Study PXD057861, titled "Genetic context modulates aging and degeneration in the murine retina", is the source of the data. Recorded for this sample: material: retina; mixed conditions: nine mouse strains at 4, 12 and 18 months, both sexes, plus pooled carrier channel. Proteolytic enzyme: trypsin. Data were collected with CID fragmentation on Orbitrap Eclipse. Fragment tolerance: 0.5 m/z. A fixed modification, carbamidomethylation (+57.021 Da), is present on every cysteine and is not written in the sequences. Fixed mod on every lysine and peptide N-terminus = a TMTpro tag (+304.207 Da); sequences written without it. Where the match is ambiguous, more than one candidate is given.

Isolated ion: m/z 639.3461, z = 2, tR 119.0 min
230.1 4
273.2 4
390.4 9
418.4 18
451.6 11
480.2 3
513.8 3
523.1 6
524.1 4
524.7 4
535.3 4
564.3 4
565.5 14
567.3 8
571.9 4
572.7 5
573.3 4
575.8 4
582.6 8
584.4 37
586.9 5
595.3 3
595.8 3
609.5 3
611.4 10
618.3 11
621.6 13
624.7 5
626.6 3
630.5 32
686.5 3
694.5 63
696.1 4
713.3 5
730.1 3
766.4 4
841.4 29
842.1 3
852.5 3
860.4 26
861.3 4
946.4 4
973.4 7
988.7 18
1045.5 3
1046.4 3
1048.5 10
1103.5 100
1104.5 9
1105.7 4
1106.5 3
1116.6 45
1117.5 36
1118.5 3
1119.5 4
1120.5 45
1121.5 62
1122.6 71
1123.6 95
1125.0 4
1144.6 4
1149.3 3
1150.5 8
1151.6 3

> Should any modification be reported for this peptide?
Modifications to report: none.

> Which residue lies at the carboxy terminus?
Arginine [R].

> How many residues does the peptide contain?
7 amino acid residues.

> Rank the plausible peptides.
LFEFFDR [very high, 99%]

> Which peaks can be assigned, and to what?
584.4 is y4; 713.3 is y5; 860.4 is y6; 418.4 is b1; 565.5 is b2; 694.5 is b3; 841.4 is b4; 988.7 is b5; 1103.5 is b6; 273.2 is y2-NH3; 567.3 is y4-NH3; 390.4 is a1; 630.5 is prec-H2O^2; 861.3 is y6 iso1; 1104.5 is b6 iso1

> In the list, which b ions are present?
b1, b2, b3, b4, b5 and b6.

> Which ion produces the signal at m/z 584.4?
The ion observed at m/z 584.4 is y4. It represents the last 4 residues (FFDR), charge 1+.

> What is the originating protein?
Cyclic nucleotide-gated channel alpha-3 (Cnga3, Q9JJZ8), residues 225 to 231.